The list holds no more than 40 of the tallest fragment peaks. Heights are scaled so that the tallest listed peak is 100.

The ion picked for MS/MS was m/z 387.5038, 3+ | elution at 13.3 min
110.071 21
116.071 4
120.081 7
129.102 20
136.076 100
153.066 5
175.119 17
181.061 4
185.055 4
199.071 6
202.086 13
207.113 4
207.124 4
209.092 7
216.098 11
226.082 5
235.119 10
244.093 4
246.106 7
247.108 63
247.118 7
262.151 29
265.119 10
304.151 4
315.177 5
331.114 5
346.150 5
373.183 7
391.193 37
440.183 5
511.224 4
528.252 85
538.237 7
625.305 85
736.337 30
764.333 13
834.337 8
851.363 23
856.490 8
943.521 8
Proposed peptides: {"EYNEPHESR": 0.99}
Error: +0.1 ppm
Share of listed intensity explained: 70%
Order not shown by the fragments: E1-E4
What each peak is:
110.071 21 immonium H
116.071 4 none
120.081 7 none
129.102 20 none
136.076 100 immonium Y
153.066 5 none
175.119 17 y1
181.061 4 none
185.055 4 none
199.071 6 none
202.086 13 none
207.113 4 none
207.124 4 int(PH-CO)
209.092 7 none
216.098 11 int(NE-CO)
226.082 5 int(NE-H2O)
235.119 10 int(PH)
244.093 4 int(NE)
246.106 7 none
247.108 63 none
247.118 7 none
262.151 29 y2
265.119 10 a2
304.151 4 y5-H2O++
315.177 5 none
331.114 5 none
346.150 5 none
373.183 7 y3-H2O
391.193 37 y3
440.183 5 none
511.224 4 y4-NH3
528.252 85 y4
538.237 7 none
625.305 85 y5
736.337 30 y6-H2O
764.333 13 none
834.337 8 none
851.363 23 y7-NH3
856.490 8 none
943.521 8 none

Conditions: Species of origin: Homo sapiens. Sample conditions: material: lung tumor tissue; clinical group: non-small cell lung carcinoma; extract: MHC class I immunoprecipitation (W6/32), eluted peptides. The samples were not digested with a protease. Instrument | orbitrap.